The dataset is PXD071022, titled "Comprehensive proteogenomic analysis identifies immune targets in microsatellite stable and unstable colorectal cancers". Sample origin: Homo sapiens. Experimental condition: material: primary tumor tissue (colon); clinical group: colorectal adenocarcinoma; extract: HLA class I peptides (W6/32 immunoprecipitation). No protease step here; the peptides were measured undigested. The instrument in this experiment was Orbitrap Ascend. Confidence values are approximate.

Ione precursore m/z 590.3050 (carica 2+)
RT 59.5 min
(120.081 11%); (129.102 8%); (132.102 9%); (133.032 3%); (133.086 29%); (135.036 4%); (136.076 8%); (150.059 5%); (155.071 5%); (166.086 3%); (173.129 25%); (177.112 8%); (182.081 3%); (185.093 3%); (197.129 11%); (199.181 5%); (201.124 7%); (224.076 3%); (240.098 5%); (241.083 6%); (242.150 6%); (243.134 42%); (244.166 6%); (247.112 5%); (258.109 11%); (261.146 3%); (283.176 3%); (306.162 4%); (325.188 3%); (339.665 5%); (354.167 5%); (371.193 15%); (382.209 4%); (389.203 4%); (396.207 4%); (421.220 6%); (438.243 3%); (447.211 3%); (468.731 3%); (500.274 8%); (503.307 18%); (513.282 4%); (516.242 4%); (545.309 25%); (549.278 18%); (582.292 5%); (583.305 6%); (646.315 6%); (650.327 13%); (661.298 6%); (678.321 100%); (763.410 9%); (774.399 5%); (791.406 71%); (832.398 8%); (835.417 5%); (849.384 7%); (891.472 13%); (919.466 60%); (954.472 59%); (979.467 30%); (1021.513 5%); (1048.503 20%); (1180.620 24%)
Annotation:
132.102 y1
136.076 Imm-Y
240.098 int. QE-H2O
242.150 int. IQ
243.134 y2-H2O
258.109 int. QE
261.146 y2
339.665 b5^2
371.193 y3-H2O
389.203 y3
396.207 b6^2
421.220 b3
516.242 b8-NH3^2
549.278 b4
650.327 a5
661.298 b5-NH3
678.321 b5
763.410 a6
791.406 b6
891.472 a7
919.466 b7
1048.503 b8
Possible identities:
1. RTYQEIQEL, 99%
Modifications: none | Chemical formula: C51H82N14O18 | Calculated monoisotopic mass: 1178.5932 Da | Backbone bonds with an ion: 6 of 8 | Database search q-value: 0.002 | Source protein: Chondroitin sulfate synthase 2 (CHPF, Q8IZ52) | Position in protein: 347-355 | Species: Homo sapiens | Precursor neutral mass: 1178.595 Da | Residues the ladder does not order: R1-Y3